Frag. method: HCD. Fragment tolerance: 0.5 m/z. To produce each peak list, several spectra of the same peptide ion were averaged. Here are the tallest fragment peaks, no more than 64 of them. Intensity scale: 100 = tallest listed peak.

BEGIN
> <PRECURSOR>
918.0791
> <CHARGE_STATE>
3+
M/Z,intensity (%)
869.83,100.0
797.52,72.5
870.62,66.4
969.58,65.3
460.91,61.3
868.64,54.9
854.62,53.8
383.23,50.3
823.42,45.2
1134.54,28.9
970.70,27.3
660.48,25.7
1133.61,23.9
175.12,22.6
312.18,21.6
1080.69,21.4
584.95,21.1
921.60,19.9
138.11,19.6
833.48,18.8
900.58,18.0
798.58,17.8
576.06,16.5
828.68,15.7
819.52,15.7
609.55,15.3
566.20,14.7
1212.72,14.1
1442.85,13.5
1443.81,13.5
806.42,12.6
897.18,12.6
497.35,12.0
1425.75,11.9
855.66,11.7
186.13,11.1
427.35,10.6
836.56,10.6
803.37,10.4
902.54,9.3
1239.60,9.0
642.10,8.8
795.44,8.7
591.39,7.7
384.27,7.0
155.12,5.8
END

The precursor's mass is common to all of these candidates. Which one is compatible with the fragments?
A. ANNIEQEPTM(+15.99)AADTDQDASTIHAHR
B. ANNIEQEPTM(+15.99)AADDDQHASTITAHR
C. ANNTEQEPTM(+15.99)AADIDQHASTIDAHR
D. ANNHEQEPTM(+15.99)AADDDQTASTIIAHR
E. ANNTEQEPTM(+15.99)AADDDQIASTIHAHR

It is D, ANNHEQEPTM(+15.99)AADDDQTASTIIAHR. Matched fragment ions of the b and y series: 4 for A, 6 for B, 5 for C, 17 for D and 5 for E.

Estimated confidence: almost certain
Explained peaks: y1 at 175.12, b2 at 186.13, y2 at 312.18, y3 at 383.23, y3 M+1 at 384.27, b8²⁺ at 460.91, b5 at 566.20, b10²⁺ at 584.95, y5-H2O at 591.39, y5 at 609.55, a7 at 795.44, y7 at 797.52, y7 M+1 at 798.58, b7-NH3 at 806.42, b15-H2O²⁺ at 819.52, b7 at 823.42, b15²⁺ at 828.68, y8 at 868.64, y9 at 969.58, y9 M+1 at 970.70, y10-NH3 at 1080.69, y11 at 1212.72, b11 at 1239.60, y13 at 1442.85, y13 M+1 at 1443.81